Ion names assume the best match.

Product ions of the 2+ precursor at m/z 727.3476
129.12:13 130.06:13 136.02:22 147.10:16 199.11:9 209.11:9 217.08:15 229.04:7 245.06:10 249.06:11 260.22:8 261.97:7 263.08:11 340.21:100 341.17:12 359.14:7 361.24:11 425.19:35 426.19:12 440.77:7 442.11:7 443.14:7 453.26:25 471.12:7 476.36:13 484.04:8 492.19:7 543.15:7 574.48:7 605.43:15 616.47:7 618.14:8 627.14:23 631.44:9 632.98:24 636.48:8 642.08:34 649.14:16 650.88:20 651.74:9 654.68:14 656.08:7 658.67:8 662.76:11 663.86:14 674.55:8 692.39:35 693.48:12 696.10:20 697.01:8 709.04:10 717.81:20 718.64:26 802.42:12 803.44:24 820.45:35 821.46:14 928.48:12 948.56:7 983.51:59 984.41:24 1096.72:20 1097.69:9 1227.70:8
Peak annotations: y1 +K = 147.10 | y2 +I = 260.22 | y3 +T = 361.24 | y4 +D = 476.36 | y5 +E = 605.43 | y6 +S = 692.39 | y7 +Q = 820.45 | y8 +Y = 983.51 | y8++ = 492.19 | y9 +L = 1096.72 | y10 +M = 1227.70 | b4 = 471.12 | y1-H2O = 129.12 | y6-H2O = 674.55 | y7-H2O = 802.42 | y7-NH3 = 803.44 | b2-H2O = 209.11 | b3-H2O = 340.21 | b4-H2O = 453.26 | b5-H2O = 616.47 | a2 = 199.11 | a4 = 443.14 | parent-H2O++ = 718.64 | imm. Y = 136.02 | y6 isotope = 693.48 | y7 isotope = 821.46 | y8 isotope = 984.41 | y9 isotope = 1097.69
Shortlist:
#1 EPMLYQSEDTIK (confidence 99%)
Chemical formula: C63H100N14O23S
Precursor error: +0.0 ppm
Share of listed intensity explained: 55%
Protein match: Signal peptidase I (Ccel_2462, B8I626)
Residues whose order the peaks leave open: E1-P2

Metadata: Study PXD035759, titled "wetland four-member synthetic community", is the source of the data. The sample: organism: Ruminiclostridium cellulolyticum + Desulfovibrio vulgaris + Methanospirillum hungatei + Methanosaeta concilii; strain: H10 + Hildenborough + JF-1 + GP6; material: cells (quad-culture cell pellet); medium: modified VM medium with 10 g/L cellulose. The peptides result from digestion with trypsin. Which instrument and fragmentation? LTQ Orbitrap Elite and HCD. Fragment tolerance: 0.5 m/z.